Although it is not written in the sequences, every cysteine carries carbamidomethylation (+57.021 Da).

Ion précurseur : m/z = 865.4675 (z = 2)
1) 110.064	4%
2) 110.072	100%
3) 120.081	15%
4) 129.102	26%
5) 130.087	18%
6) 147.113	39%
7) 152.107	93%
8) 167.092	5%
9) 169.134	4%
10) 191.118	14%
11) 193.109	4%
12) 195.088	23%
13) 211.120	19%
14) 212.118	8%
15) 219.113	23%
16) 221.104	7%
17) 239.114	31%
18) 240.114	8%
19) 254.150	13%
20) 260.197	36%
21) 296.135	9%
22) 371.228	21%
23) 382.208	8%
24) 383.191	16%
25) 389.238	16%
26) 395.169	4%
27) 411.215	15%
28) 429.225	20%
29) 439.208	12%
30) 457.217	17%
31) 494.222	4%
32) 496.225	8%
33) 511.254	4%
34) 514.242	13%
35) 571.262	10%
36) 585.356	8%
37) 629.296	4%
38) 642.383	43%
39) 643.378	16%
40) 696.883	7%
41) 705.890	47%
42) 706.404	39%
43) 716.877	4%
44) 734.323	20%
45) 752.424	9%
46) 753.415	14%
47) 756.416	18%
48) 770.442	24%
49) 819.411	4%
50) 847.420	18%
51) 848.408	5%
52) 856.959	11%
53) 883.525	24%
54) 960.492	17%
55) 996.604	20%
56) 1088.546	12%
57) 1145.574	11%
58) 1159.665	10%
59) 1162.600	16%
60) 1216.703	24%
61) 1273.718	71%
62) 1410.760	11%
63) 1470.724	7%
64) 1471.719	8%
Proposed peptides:
1. FATHGGYLLQGK(cr)ELK (0.99)
Modifications: crotonylation on K12
Chemical formula: C81H124N20O22
Precursor error: +0.3 ppm
Matched intensity: 81%
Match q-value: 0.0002
Protein: Bifunctional aldehyde-alcohol dehydrogenase AdhE (adhE, P0A9Q8)
Protein's organism: Escherichia coli
Measured neutral mass: 1728.920 Da
Order not shown by the fragments: F1-A2
Peak labels:
110.072 H immonium
1273.718 y11
705.890 y12²⁺
642.383 y5
147.113 y1
260.197 y2
239.114 internal TH
129.102 y1-H2O
1216.703 y10
770.442 y6
883.525 y7
219.113 b2
195.088 internal HG
371.228 y3-H2O
429.225 a4
734.323 b7
996.604 y8
211.120 internal TH-CO
756.416 y13²⁺
130.087 y1-NH3
847.420 b8
960.492 b9
457.217 b4
389.238 y3
383.191 internal GK(cr)E
120.081 F immonium
753.415 y6-NH3
191.118 a2
514.242 b5
254.150 internal GK(cr)
1088.546 b10
439.208 b4-H2O
1410.760 y12
1145.574 b11
856.959 prec-NH3²⁺
571.262 b6
1159.665 y9
296.135 internal THG
752.424 y6-H2O
1471.719 b13 M+1
585.356 y4
382.208 internal QGK(cr)
496.225 b5-H2O
221.104 internal TH-H2O
696.883 y12-H2O²⁺
1470.724 b13
167.092 internal HG-CO
511.254 internal QGK(cr)E
819.411 a8

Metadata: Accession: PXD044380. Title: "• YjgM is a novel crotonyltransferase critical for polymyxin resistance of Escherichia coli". Sample origin: Escherichia coli. Whole-cell protein digested with trypsin; crotonyl-lysine peptides enriched with anti-crotonyl resin; nanoLC on a 15 cm C18 column with a 40 min gradient; NSI Q Exactive Plus MS/MS. Enzyme: trypsin. Precursor fragmentation: HCD.